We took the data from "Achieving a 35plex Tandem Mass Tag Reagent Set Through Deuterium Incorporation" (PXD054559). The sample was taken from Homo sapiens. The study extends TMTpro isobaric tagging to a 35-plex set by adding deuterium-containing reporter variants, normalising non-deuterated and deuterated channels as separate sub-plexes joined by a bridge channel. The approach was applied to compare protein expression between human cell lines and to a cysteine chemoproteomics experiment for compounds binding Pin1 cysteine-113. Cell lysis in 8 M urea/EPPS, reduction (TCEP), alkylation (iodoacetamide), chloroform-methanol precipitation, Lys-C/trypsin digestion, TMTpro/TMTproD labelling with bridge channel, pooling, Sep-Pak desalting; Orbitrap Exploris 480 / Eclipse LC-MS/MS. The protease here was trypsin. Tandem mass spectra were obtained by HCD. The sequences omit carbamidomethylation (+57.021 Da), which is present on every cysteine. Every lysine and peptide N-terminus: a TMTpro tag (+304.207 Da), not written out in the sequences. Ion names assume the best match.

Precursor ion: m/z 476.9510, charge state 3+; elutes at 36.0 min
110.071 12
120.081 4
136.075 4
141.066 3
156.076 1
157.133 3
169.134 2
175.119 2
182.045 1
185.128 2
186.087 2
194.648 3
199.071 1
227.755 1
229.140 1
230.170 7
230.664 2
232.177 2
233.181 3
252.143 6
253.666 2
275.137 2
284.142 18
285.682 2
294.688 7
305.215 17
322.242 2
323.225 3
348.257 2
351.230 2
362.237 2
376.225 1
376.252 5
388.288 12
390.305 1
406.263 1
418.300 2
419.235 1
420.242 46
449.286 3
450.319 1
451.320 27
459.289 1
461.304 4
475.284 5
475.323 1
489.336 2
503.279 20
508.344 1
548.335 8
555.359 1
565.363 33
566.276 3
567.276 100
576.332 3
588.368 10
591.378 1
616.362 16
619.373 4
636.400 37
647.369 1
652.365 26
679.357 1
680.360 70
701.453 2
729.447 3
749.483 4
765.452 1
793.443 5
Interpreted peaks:
* 157.133 = internal LA-28
* 185.128 = internal LA
* 186.087 = internal AN
* 305.215 = tag ion
* 420.242 = b1
* 451.320 = y1
* 503.279 = b2-64
* 548.335 = y2-17
* 565.363 = y2
* 567.276 = b2
* 616.362 = b3-64
* 619.373 = y3-17
* 636.400 = y3
* 652.365 = a3
* 680.360 = b3
* 729.447 = b4-64
* 749.483 = y4
* 765.452 = a4
* 793.443 = b4
Putative peptide: DM[Oxidation]LLANK
Conf.: confident, 99%
Alternatives: none found
PTMs: oxidation on M2; Formula: C50[13C]14H111N11[15N]4O18S; Share of listed intensity explained: 72%; Bond coverage: 6 of 6; Residues the ladder does not order: none